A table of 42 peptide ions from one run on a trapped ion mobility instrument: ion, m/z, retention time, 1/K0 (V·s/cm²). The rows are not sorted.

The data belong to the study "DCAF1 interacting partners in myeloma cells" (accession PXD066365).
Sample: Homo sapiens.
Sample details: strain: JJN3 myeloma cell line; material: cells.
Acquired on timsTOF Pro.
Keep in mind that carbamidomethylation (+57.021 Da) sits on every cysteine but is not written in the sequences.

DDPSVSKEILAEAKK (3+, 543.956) RT 55.6 min; 1/K0 = 0.800
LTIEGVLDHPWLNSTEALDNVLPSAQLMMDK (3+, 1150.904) RT 113.5 min; 1/K0 = 1.119
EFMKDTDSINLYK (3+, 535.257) RT 68.0 min; 1/K0 = 0.824
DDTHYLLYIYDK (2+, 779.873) RT 86.8 min; 1/K0 = 1.034
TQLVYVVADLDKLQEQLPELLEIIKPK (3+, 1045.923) RT 117.4 min; 1/K0 = 1.254
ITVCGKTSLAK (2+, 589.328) RT 46.4 min; 1/K0 = 0.927
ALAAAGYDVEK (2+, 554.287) RT 48.1 min; 1/K0 = 0.895
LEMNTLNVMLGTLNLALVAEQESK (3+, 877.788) RT 117.9 min; 1/K0 = 1.133
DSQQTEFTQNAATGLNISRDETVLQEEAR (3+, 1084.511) RT 91.3 min; 1/K0 = 1.074
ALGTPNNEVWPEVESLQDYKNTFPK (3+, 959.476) RT 96.9 min; 1/K0 = 1.152
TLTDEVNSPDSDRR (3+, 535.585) RT 40.3 min; 1/K0 = 0.767
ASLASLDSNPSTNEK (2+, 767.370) RT 50.1 min; 1/K0 = 0.994
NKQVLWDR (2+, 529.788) RT 38.8 min; 1/K0 = 0.837
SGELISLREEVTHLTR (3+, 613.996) RT 80.1 min; 1/K0 = 0.879
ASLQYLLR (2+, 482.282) RT 70.3 min; 1/K0 = 0.832
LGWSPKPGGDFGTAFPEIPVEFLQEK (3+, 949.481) RT 108.4 min; 1/K0 = 0.995
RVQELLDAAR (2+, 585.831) RT 47.0 min; 1/K0 = 0.897
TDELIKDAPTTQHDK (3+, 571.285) RT 38.8 min; 1/K0 = 0.840
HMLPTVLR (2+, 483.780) RT 51.1 min; 1/K0 = 0.868
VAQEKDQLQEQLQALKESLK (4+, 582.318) RT 85.8 min; 1/K0 = 0.841
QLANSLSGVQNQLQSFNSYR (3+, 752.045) RT 91.8 min; 1/K0 = 0.894
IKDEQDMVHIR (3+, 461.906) RT 41.9 min; 1/K0 = 0.764
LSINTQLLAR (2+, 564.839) RT 75.0 min; 1/K0 = 0.879
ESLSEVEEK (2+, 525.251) RT 39.5 min; 1/K0 = 0.872
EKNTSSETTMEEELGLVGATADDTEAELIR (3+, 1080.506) RT 105.5 min; 1/K0 = 1.050
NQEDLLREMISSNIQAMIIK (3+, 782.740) RT 110.8 min; 1/K0 = 0.928
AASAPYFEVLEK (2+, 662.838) RT 81.2 min; 1/K0 = 0.930
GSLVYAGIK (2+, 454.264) RT 42.8 min; 1/K0 = 0.808
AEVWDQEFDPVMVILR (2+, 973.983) RT 112.3 min; 1/K0 = 1.140
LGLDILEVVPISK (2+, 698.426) RT 106.9 min; 1/K0 = 0.978
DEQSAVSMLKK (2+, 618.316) RT 37.2 min; 1/K0 = 0.911
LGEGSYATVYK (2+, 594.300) RT 52.6 min; 1/K0 = 0.894
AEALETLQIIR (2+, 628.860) RT 83.2 min; 1/K0 = 0.906
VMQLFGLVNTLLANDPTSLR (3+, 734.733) RT 116.1 min; 1/K0 = 0.948
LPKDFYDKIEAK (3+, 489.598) RT 55.6 min; 1/K0 = 0.774
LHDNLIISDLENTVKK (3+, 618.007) RT 80.6 min; 1/K0 = 0.900
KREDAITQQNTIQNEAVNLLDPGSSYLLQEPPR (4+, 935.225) RT 98.9 min; 1/K0 = 1.067
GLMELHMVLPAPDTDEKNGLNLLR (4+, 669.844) RT 99.3 min; 1/K0 = 0.913
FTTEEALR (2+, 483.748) RT 45.5 min; 1/K0 = 0.812
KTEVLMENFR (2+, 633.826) RT 53.5 min; 1/K0 = 0.941
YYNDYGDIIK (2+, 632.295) RT 67.7 min; 1/K0 = 0.924
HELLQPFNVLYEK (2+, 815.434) RT 88.4 min; 1/K0 = 1.057